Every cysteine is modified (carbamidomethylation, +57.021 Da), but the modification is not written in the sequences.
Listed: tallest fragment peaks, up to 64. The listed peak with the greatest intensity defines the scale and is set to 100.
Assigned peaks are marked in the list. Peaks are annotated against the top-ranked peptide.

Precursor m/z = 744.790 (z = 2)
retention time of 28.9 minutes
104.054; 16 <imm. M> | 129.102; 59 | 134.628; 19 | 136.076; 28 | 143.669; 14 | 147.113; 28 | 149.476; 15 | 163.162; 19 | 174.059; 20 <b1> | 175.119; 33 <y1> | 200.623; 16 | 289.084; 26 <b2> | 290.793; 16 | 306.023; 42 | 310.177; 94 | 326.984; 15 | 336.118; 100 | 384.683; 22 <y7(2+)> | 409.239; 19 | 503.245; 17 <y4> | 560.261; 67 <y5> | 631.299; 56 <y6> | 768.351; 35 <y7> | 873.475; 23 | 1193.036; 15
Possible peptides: {"(+42.01)-MDSSEEHAGCPAR": 0.90}
Mods: acetylation on the N-terminus; Elemental formula: C57H89N19O24S2; Monoisotopic mass: 1487.5769 Da; Source protein: Isoform 2 of Guanine nucleotide exchange factor for Rab-3A (RAB3IL1, Q8TBN0-2); Position in protein: 1-13; Taxon: Homo sapiens; Neutral mass: 1487.565 Da; Residues whose order the peaks leave open: S3-E6, C10-A12

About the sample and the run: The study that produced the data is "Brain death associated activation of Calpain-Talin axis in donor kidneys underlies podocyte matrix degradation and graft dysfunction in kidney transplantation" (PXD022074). The sample was sourced from Homo sapiens. The study asks whether proteolytic degradation of podocyte cytoskeletal proteins in kidneys donated after brain death relates to post-transplant graft dysfunction. Pooled donor kidney biopsies from suboptimal and good outcome groups were separated by SDS-PAGE, and gel lanes were cut into slices for protein topography and migration analysis (PROTOMAP). Each pool was run in two aliquot lanes. Sample details: run type: fraction series; material: kidney cortex biopsy, pooled; fraction: gel slice 13. Protease used: trypsin. The spectra were recorded on Q Exactive HF.